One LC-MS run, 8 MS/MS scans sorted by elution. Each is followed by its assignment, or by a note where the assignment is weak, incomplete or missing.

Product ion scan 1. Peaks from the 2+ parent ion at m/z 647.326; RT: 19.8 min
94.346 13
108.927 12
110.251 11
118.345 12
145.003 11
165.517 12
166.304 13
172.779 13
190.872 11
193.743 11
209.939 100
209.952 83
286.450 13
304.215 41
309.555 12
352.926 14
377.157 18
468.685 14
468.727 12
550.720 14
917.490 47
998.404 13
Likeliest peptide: (pyro)-QQHPTQTTLEK
Est. probability: 0.60
Could also be: none close
Fragment annotation:
y8: 917.490
b3: 377.157

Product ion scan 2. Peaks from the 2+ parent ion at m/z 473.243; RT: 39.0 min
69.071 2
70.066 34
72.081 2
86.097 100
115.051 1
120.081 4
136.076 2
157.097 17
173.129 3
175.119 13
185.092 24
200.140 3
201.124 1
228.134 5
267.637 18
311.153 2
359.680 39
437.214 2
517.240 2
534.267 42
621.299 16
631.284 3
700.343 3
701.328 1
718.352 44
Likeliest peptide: GGIPSPFDR
Est. probability: 0.99
Could also be: none close
Formula: C42H64N12O13 | Organism: Synechocystis sp. | Order taken from the database: F7-D8
Fragment annotation:
y1: 175.119
y3: 437.214
y4: 534.267
y4++: 267.637
y5: 621.299
y5++: 311.153
y6: 718.352
y6++: 359.680
b2: 115.051
b3: 228.134
y4-NH3: 517.240
y6-H2O: 700.343
y6-NH3: 701.328
a3: 200.140
int. PS-CO: 157.097
int. PS: 185.092
imm. P: 70.066
imm. L/I: 86.097
imm. F: 120.081

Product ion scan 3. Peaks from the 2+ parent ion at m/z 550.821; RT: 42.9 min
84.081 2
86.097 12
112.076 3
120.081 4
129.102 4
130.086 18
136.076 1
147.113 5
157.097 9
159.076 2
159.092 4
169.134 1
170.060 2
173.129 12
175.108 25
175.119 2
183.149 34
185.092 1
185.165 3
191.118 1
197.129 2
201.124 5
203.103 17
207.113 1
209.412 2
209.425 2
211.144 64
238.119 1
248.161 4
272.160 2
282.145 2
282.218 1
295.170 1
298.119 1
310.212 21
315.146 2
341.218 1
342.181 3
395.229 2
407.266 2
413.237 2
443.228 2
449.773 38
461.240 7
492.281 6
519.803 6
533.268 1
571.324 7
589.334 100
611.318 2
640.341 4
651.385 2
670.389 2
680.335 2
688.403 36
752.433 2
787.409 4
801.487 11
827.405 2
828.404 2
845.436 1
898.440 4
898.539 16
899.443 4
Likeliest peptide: TTPLVPPFTK
Est. probability: 0.99
Could also be: none close
Formula: C53H85N11O14 | Organism: Synechocystis sp. | Order taken from the database: none
Fragment annotation:
y1: 147.113
y2: 248.161
y3: 395.229
y4: 492.281
y5: 589.334
y5++: 295.170
y6: 688.403
y7: 801.487
y8: 898.539
y8++: 449.773
b2: 203.103
b4: 413.237
y1-H2O: 129.102
y1-NH3: 130.086
y5-H2O: 571.324
y6-H2O: 670.389
b2-H2O: 185.092
b3-H2O: 282.145
a2: 175.108
a3: 272.160
int. VP-CO: 169.134
int. PL-CO: 183.149
int. VP: 197.129
int. PL: 211.144
int. PLV: 310.212
int. PPF: 342.181
int. PLVP: 407.266
int. PPFT: 443.228
int. PLVPPF: 651.385
imm. K-NH3: 84.081
imm. L/I: 86.097
imm. F: 120.081

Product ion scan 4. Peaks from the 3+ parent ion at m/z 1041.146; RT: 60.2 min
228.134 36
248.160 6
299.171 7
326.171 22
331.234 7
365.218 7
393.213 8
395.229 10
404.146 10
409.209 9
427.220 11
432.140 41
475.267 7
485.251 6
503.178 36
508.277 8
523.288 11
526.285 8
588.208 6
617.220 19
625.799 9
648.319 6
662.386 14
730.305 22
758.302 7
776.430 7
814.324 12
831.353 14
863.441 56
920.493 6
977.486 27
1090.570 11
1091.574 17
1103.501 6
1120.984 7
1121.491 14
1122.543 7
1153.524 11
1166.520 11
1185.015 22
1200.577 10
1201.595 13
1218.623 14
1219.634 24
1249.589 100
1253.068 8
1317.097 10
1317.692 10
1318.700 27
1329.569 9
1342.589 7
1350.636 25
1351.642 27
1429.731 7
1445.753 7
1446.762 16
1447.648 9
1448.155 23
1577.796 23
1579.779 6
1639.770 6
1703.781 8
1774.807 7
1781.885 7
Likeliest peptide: VQPIDTVGAGDMYAGGFLYGLTHGM(ox)DYEK
Est. probability: 0.90
Could also be: none close
Formula: C139H205N33O45S2 | Organism: Synechocystis sp. | Order taken from the database: V1-Q2, P3-I4, D5-V7, G8-A9, G10-Y13, G15-L18, G20-H23, G24-K29
Fragment annotation:
y6: 758.302
y10: 1166.520
y11: 1329.569
y15: 1703.781
y16: 1774.807
y20++: 1120.984
y22++: 1185.015
y25++: 1342.589
y27++: 1447.648
b2: 228.134
y15-CH4SO: 1639.770
b10-H2O: 920.493
y20++ M+1: 1121.491
y27++ M+1: 1448.155
Probable co-eluting peptide: GIGAGFMQVQLNPGWQFTK (2+, m/z 1040.03): y2 248.160, b4 299.171, y3 395.229, y4 523.288, y7 863.441, y8 977.486, y9 1090.570, y10 1218.623, y11 1317.692, y12 1445.753

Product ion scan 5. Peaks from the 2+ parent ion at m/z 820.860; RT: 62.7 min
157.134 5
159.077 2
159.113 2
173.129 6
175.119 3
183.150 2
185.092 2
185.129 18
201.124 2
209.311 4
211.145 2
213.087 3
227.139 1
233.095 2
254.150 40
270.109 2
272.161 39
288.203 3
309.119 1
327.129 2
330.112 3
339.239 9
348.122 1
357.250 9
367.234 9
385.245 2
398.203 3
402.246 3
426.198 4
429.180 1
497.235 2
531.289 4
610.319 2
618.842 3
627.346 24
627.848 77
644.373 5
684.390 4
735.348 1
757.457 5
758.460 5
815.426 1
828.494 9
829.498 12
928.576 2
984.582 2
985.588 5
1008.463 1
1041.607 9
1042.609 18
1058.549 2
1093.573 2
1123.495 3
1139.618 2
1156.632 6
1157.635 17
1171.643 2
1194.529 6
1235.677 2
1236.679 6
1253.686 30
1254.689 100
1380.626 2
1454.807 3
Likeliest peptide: EMSVADC(cam)LC(cam)EWLK
Est. probability: 0.90
Could also be: none close
Formula: C69H109N17O23S3 | Organism: Synechocystis sp. | Order taken from the database: E1-M2, C7-L8, C9-K13
Fragment annotation:
y5: 735.348
y7: 1008.463
y8: 1123.495
y9: 1194.529
y11: 1380.626
b3: 348.122
b3-H2O: 330.112
b4-H2O: 429.180
a2: 233.095

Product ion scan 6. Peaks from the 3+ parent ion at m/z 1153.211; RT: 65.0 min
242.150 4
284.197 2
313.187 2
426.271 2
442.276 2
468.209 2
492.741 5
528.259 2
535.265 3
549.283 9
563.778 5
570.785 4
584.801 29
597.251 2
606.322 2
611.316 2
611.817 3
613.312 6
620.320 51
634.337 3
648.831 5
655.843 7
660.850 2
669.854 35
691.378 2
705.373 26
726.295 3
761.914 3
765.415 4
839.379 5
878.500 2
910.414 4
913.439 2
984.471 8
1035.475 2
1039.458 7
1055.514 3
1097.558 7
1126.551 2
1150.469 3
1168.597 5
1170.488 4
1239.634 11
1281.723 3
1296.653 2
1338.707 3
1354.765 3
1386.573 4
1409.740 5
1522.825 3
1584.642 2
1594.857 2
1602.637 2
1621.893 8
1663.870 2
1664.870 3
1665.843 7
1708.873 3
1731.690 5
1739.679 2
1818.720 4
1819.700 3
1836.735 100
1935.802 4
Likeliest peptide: VQRLDADDAIAAVALVPPSGEEELAEMSESEES
Est. probability: 0.90
Could also be: none close
Formula: C144H233N37O59S | Organism: Synechocystis sp. | Order taken from the database: V1-D8, P18-S33
Fragment annotation:
y16: 1739.679
y17: 1836.735
y18: 1935.802
b8: 913.439
b9: 984.471
b9++: 492.741
b10: 1097.558
b10++: 549.283
b11: 1168.597
b11++: 584.801
b12: 1239.634
b12++: 620.320
b13: 1338.707
b13++: 669.854
b14: 1409.740
b14++: 705.373
b15: 1522.825
b15++: 761.914
b16: 1621.893
y17-H2O: 1818.720
b12-H2O++: 611.316
b13-H2O++: 660.850
int. AAV: 242.150
int. VAL: 284.197
int. AAVA: 313.187
int. PPSGE: 468.209
int. PPSGEE: 597.251
b12-H2O++ M+1: 611.817

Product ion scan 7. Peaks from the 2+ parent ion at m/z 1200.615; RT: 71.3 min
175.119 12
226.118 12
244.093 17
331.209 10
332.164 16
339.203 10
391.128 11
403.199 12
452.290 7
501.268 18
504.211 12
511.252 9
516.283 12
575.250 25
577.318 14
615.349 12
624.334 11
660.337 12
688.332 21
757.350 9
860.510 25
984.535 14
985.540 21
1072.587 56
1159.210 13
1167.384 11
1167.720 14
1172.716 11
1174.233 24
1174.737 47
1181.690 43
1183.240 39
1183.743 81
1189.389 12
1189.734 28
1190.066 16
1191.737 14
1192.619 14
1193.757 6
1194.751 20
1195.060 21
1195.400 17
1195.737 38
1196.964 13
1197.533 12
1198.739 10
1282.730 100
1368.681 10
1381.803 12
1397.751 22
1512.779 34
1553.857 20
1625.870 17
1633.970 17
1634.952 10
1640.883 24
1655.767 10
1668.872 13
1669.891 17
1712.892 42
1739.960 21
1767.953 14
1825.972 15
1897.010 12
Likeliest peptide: GDAIM(ox)ALSLDDPLPDGLLSEITK
Est. probability: 0.99
Could also be: none close
Formula: C104H174N24O38S | Organism: Synechocystis sp. | Order taken from the database: G1-A3, I4-M5, P12-L13, P14-D15, G16-L18, S19-K23
Fragment annotation:
y5: 577.318
y8: 860.510
y10: 1072.587
y12: 1282.730
y13: 1397.751
y14: 1512.779
y15: 1625.870
y16: 1712.892
y17: 1825.972
y18: 1897.010
b3: 244.093
b5: 504.211
b6: 575.250
b7: 688.332
b6-CH4SO: 511.252
b7-CH4SO: 624.334
b8-H2O: 757.350
b12-H2O: 1197.533
a7: 660.337
int. AIM(ox): 332.164
int. AIM(ox)A: 403.199

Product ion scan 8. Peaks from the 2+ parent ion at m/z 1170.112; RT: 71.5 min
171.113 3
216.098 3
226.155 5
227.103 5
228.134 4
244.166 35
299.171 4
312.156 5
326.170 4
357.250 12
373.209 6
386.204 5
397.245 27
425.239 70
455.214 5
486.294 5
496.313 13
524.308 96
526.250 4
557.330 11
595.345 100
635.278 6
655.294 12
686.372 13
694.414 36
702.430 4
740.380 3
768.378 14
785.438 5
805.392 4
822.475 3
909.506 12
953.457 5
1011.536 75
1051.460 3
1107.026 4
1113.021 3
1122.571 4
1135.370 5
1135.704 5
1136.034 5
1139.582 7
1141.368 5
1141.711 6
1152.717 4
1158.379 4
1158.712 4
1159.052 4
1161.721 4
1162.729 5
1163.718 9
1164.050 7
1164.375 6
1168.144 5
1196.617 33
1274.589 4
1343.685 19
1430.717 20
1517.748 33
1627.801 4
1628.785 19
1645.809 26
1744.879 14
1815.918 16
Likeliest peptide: (pyro)-QSIIVAVQSSFGQPEVEAELPK
Est. probability: 0.99
Could also be: none close
Formula: C105H167N25O35 | Organism: Synechocystis sp. | Order taken from the database: Q1-I3, G12-Q13, P14-E15, P21-K22
Fragment annotation:
y2: 244.166
y3: 357.250
y4: 486.294
y5: 557.330
y6: 686.372
y7: 785.438
y9: 1011.536
y11: 1196.617
y12: 1343.685
y13: 1430.717
y14: 1517.748
y15: 1645.809
y16: 1744.879
y17: 1815.918
b3: 312.156
b4: 425.239
b5: 524.308
b6: 595.345
b7: 694.414
b8: 822.475
b9: 909.506
y2-H2O: 226.155
y10-NH3: 1122.571
y15-H2O: 1627.801
y15-NH3: 1628.785
a4: 397.245
a5: 496.313
int. VA: 171.113
int. QS: 216.098
int. PE: 227.103
int. VQ: 228.134
int. AVQ: 299.171
int. PEV: 326.170
int. AVQS: 386.204
int. PEVE: 455.214
int. PEVEA: 526.250
int. PEVEAE: 655.294

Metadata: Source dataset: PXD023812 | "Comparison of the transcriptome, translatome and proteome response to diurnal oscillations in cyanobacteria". The sample under study is from Synechocystis sp. PCC 6803 substr. GT-I. Conditions of this sample: strain: PCC 6803 substrain GT-I; material: cells; medium: BG-11; setting: turbidostat photobioreactor, artificial day-night light regime, 7% CO2. The digest was prepared with trypsin. Instrument used: Q Exactive HF. Fragmentation used: HCD.